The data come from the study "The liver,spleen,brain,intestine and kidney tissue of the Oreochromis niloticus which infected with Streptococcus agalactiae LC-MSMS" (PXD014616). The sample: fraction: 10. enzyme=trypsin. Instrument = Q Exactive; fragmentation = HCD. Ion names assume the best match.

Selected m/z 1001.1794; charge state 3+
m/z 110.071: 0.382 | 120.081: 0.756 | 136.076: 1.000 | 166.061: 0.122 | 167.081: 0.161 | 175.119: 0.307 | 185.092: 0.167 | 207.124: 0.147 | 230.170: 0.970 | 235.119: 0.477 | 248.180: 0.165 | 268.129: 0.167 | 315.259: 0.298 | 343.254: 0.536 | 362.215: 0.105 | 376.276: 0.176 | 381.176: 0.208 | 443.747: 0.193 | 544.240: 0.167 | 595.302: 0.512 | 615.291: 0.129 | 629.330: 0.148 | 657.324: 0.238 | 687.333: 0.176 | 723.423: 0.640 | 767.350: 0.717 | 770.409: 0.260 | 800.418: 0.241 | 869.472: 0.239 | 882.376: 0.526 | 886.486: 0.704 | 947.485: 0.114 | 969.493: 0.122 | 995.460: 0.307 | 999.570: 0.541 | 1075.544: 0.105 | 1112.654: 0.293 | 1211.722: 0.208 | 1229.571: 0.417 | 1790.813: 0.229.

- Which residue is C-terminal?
  The residue is arginine (R).

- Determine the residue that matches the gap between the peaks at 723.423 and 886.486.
  The separation is 163.063, consistent with tyrosine (Y) at residue mass 163.063.

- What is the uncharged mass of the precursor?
  A neutral mass of 3000.516 Da follows from (m/z − 1.00728) × 3.

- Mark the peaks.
  y1 +R 175.119
y4 +FC(cam)I 595.302
y6 +GD 767.350
y7 +N(deam) 882.376
y8 +L 995.460
y10 +PH 1229.571
y10^2+ 615.291
y15 1790.813
b1 +(tmt)-L 343.254
b5 723.423
b6 +Y 886.486
b7 +L 999.570
b8 +I 1112.654
b9 +V 1211.722
a1 315.259
PS-H2O internal 167.081
PS internal 185.092
PH-CO internal 207.124
PH internal 235.119
PPGE internal 381.176
PPGEY internal 544.240
PPGEYL internal 657.324
immonium H 110.071
immonium F 120.081
immonium Y 136.076
tag ion 230.170

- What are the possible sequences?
  (tmt)-LPPGEYLIVPSTFEPHLN(deam)GDFC(cam)IR (99%)

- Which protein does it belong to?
  calpain-2 (CAPN11, I3JJX0), residues 474 to 497.